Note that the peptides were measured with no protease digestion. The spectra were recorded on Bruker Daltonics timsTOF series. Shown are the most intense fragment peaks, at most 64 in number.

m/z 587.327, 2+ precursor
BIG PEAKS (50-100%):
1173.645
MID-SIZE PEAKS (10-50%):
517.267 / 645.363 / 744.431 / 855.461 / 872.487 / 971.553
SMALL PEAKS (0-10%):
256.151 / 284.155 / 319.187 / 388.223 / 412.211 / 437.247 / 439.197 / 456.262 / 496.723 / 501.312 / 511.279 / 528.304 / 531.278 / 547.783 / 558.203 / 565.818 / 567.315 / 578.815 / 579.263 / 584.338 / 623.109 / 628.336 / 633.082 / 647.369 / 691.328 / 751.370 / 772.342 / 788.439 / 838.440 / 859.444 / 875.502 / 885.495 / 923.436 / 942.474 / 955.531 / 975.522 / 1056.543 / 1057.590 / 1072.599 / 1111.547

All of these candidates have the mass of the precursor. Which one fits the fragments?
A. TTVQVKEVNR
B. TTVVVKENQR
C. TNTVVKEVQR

It is A, TTVQVKEVNR. Matched b and y fragment ions: 8 for A, 3 for B and 2 for C.

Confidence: 0.99
Annotated peaks: b3-18 = 284.155; y3 = 388.223; b4-18 = 412.211; b5-18 = 511.279; y4 = 517.267; precursor-17^2 = 578.815; y5-17 = 628.336; y5 = 645.363; y6 = 744.431; y7-17 = 855.461; y7 = 872.487; b8 = 885.495; y8 = 971.553; y9 = 1072.599; precursor = 1173.645